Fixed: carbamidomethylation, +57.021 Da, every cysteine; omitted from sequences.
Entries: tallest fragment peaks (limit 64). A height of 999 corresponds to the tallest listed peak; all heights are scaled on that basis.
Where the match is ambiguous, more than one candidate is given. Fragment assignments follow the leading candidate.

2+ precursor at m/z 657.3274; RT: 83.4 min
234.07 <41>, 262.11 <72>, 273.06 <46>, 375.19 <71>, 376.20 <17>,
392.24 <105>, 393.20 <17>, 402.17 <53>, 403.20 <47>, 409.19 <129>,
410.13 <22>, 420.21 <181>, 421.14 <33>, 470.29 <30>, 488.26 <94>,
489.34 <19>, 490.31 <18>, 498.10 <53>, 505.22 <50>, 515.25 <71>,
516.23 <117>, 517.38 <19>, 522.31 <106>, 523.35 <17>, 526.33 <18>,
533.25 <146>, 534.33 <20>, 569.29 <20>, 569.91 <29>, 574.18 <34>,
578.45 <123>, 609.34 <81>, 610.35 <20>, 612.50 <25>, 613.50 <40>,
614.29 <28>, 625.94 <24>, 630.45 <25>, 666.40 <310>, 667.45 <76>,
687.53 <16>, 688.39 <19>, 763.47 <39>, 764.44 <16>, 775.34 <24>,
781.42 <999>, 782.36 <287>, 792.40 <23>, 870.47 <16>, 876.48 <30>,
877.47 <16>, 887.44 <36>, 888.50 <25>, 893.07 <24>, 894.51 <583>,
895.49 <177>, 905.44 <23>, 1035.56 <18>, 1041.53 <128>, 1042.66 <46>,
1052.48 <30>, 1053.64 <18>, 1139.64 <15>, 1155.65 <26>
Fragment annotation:
  262.11 y2 +SR
  409.19 y3 +F
  522.31 y4 +L
  609.34 y5 +S
  666.40 y6 +G
  781.42 y7 +D
  894.51 y8 +I
  1041.53 y9 +F
  1155.65 y10 +N
  578.45 y10++
  273.06 b3 +SAN
  420.21 b4 +F
  533.25 b5 +I
  792.40 b8 +DGS
  905.44 b9 +L
  1052.48 b10 +F
  763.47 y7-H2O
  876.48 y8-H2O
  402.17 b4-H2O
  515.25 b5-H2O
  516.23 b5-NH3
  775.34 b8-NH3
  887.44 b9-H2O
  392.24 a4 or y3-NH3
  410.13 y3 isotope
  421.14 b4 isotope
  517.38 b5-NH3 isotope
  523.35 y4 isotope
  534.33 b5 isotope
  610.35 y5 isotope
  667.45 y6 isotope
  782.36 y7 isotope
  895.49 y8 isotope
  1042.66 y9 isotope
  1053.64 b10 isotope
Sequence: SANFIDGSLFSR, 0.99
Mods: none; Theoretical neutral mass: 1312.6412 Da; Precursor mass error: -0.7 ppm; Cleavages seen: 9 of 11; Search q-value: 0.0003; Source protein: Thioredoxin domain-containing protein (mhp009, Q602E1); Species: Mesomycoplasma hyopneumoniae

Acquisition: The study's record names Mesomycoplasma hyopneumoniae 232 and Mycoplasma feriruminatoris. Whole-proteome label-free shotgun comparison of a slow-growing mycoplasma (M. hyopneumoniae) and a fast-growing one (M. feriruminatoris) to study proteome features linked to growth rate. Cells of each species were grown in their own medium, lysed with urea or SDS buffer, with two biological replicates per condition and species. Sample details: strain: 232; material: cells; medium: Hayflick medium without glucose with 0.5% sodium pyruvate; time: 48 h growth. Protease used: trypsin. Acquisition details: instrument LTQ Orbitrap Velos, fragmentation CID. Fragment tolerance: 0.5 m/z.